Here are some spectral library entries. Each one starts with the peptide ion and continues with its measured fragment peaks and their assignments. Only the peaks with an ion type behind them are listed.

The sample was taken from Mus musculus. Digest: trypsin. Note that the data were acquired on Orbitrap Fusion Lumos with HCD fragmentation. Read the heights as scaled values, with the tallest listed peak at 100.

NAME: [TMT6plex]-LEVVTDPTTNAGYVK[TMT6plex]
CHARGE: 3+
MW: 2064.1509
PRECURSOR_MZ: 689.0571
| ProductMz | INTENSITY | Ion |
| :-: | :-: | :-: |
| 136.076 | 5 | immonium Y |
| 171.113 | 5 | internal-PT-28 |
| 181.097 | 7 | internal-PT-18 |
| 186.087 | 6 | internal-NA |
| 199.108 | 5 | internal-PT |
| 216.098 | 6 | internal-TN |
| 217.082 | 3 | internal-TD |
| 230.170 | 27 | cleaved tag |
| 287.134 | 3 | internal-TNA |
| 315.259 | 4 | a(1) |
| 343.254 | 10 | b(1) |
| 376.275 | 55 | y(1) |
| 414.197 | 3 | internal-PTTN |
| 444.301 | 3 | a(2) |
| 472.297 | 32 | b(2) |
| 475.344 | 50 | y(2) |
| 485.235 | 4 | internal-PTTNA |
| 543.370 | 7 | a(3) |
| 571.365 | 48 | b(3) |
| 638.407 | 17 | y(3) |
| 642.439 | 4 | a(4) |
| 670.433 | 39 | b(4) |
| 695.428 | 52 | y(4) |
| 753.470 | 7 | b(5)-18 |
| 766.466 | 14 | y(5) |
| 771.481 | 16 | b(5) |
| 868.498 | 8 | b(6)-18 |
| 880.508 | 9 | y(6) |
| 886.507 | 100 | b(6) |
| 981.556 | 5 | y(7) |
| 1066.596 | 4 | b(8)-18 |
| 1084.610 | 4 | b(8) |
Estimated confidence: 99%

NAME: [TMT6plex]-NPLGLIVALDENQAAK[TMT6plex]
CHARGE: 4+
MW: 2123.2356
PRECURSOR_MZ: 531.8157
| ProductMz | INTENSITY | Ion |
| :-: | :-: | :-: |
| 171.113 | 5 | internal-LG |
| 185.128 | 5 | internal-AL |
| 185.164 | 6 | internal-IV-28 |
| 213.159 | 5 | internal-IV |
| 217.081 | 5 | internal-DE-28 |
| 226.082 | 8 | internal-EN-18 |
| 229.118 | 8 | internal-LD |
| 230.170 | 26 | cleaved tag |
| 243.108 | 7 | internal-NQ |
| 244.092 | 5 | internal-EN |
| 245.077 | 10 | internal-DE |
| 284.196 | 6 | internal-LGL |
| 300.155 | 5 | internal-ALD |
| 344.213 | 47 | b(1) |
| 376.275 | 56 | y(1) |
| 441.265 | 5 | b(2) |
| 447.312 | 80 | y(2) |
| 518.349 | 58 | y(3) |
| 526.354 | 5 | a(3) |
| 554.349 | 9 | b(3) |
| 611.370 | 100 | b(4) |
| 629.383 | 6 | y(4)-17 |
| 646.409 | 9 | y(4) |
| 696.461 | 17 | a(5) |
| 724.454 | 84 | b(5) |
| 760.450 | 7 | y(5) |
| 837.538 | 31 | b(6) |
Estimated confidence: 99%